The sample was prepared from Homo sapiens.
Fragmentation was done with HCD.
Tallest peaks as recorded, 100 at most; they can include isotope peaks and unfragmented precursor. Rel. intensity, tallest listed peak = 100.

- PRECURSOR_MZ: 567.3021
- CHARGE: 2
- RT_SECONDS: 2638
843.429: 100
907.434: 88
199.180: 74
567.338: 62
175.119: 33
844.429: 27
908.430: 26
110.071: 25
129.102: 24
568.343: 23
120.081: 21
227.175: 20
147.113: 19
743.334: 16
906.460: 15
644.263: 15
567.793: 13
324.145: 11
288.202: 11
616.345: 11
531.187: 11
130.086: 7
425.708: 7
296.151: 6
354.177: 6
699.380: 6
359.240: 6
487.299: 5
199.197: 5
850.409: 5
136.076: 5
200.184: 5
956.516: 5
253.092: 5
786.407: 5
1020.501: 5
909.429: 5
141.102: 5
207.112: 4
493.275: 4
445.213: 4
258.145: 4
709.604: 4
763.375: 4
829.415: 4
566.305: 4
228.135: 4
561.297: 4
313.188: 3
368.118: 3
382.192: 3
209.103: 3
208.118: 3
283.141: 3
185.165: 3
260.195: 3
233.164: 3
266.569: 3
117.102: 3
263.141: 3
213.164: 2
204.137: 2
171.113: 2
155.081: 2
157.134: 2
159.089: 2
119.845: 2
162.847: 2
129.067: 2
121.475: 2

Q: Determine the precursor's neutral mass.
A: Multiplying (m/z − 1.00728) by 2 gives a neutral mass of 1132.590 Da.

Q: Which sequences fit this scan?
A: LLGSM(ox)EQALR
Match confidence: confident

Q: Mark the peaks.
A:
171.113 → int(LG)
175.119 → y1
199.180 → a2
200.184 → a2 iso1
227.175 → b2
258.145 → int(LGS)
288.202 → y2
313.188 → int(QAL)
359.240 → y3
382.192 → y6^2+
425.708 → y7^2+
445.213 → y8-H2O^2+
487.299 → y4
616.345 → y5
699.380 → y6-CH4SO
763.375 → y6
786.407 → y7-CH4SO
843.429 → y8-CH4SO
844.429 → y8-CH4SO iso1
850.409 → y7
907.434 → y8
908.430 → y8 iso1
909.429 → y8 iso2
956.516 → y9-CH4SO

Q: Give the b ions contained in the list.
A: b2.

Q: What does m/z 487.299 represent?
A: The identity of the m/z 487.299 peak is y4: the last 4 residues (QALR), charge 1+.

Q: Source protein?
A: Hexokinase-3 (HK3, P52790), residues 54 to 63.